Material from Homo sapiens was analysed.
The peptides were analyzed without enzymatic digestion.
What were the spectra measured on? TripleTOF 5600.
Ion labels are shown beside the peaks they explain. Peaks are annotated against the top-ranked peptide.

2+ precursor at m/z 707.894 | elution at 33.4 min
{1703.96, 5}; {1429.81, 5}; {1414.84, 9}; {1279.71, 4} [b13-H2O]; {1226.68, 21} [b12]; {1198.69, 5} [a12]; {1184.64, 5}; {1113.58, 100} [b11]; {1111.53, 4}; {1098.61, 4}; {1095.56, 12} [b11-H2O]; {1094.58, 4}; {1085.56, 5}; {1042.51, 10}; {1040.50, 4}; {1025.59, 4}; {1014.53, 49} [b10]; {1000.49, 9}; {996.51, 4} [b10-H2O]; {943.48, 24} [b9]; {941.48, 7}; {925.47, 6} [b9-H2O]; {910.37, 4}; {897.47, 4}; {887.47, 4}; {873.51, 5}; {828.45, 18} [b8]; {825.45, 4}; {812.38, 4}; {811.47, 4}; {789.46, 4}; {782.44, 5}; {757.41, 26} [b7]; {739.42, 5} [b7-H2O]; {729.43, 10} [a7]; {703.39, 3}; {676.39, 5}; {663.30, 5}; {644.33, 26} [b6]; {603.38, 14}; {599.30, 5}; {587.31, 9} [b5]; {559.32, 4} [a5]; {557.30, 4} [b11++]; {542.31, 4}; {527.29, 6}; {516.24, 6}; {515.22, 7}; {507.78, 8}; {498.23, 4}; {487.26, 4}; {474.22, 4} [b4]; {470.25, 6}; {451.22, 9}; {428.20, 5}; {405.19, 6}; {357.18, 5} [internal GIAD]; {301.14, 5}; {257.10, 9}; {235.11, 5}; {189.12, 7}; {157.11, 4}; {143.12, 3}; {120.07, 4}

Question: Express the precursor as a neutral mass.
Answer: From (m/z − 1.00728) × 2 we get 1413.773 Da.

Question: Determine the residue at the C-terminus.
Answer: V, that is, valine.

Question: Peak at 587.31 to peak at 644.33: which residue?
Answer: The interval measures 57.02 and matches glycine (G), residue mass 57.02.

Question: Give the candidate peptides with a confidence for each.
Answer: KDTELGIADAVIAV
Reliability: very strong, 99%

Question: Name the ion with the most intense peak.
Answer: The identity of the m/z 1113.58 peak is b11: the first 11 residues (KDTELGIADAV), charge 1+.